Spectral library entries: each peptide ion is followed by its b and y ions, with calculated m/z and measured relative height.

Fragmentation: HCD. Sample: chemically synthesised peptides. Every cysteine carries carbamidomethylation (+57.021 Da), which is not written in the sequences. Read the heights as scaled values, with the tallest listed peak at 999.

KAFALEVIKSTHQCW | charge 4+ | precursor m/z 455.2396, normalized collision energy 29
```
[200.139,54] = b2;
[205.097,516] = y1;
[330.689,22] = b6^2;
[347.208,93] = b3;
[365.128,124] = y2;
[418.245,999] = b4;
[442.591,34] = b12^3;
[473.714,124] = y7^2;
[485.277,109] = b13^3;
[493.186,46] = y3;
[530.256,232] = y8^2;
[531.329,440] = b5;
[538.620,73] = b14^3;
[563.952,46] = y14^3;
[579.790,272] = y9^2;
[630.245,36] = y4;
[644.311,337] = y10^2;
[660.372,204] = b6;
[663.382,112] = b12^2;
[700.853,26] = y11^2;
[727.412,46] = b13^2;
[759.440,104] = b7;
[818.325,132] = y6;
[946.420,99] = y7;
[1059.504,36] = y8
```

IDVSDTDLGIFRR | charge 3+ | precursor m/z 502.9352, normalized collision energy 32
```
[175.119,71] = y1;
[229.118,249] = b2;
[324.701,13] = y5^2;
[328.187,14] = b3;
[381.243,546] = y6^2;
[438.756,26] = y7^2;
[478.288,13] = y3;
[489.280,402] = y8^2;
[546.793,135] = y9^2;
[590.309,641] = y10^2;
[639.844,999] = y11^2;
[648.394,24] = y5;
[666.843,4] = b12^2;
[697.357,949] = y12^2;
[761.478,37] = y6;
[977.553,4] = y8;
[1092.580,4] = y9
```

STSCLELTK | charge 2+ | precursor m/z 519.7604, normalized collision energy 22
```
[147.113,66] = y1;
[189.087,501] = b2;
[248.160,75] = y2;
[276.119,13] = b3;
[361.245,75] = y3;
[382.205,14] = y6^2;
[425.721,314] = y7^2;
[436.150,24] = b4;
[476.244,108] = y8^2;
[490.287,115] = y4;
[549.234,20] = b5;
[603.371,124] = y5;
[678.276,23] = b6;
[763.402,172] = y6;
[791.360,23] = b7;
[850.434,999] = y7;
[892.408,24] = b8;
[951.482,13] = y8
```

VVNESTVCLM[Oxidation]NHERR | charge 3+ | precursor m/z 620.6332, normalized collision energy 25
```
[175.119,10] = y1;
[199.144,165] = b2;
[313.187,26] = b3;
[331.220,9] = y2;
[442.230,12] = b4;
[566.261,23] = y8^2;
[615.795,37] = y9^2;
[666.319,77] = y10^2;
[700.818,7] = b12^2;
[709.835,234] = y11^2;
[765.340,18] = b13^2;
[774.356,142] = y12^2;
[831.378,999] = y13^2;
[880.912,113] = y14^2
```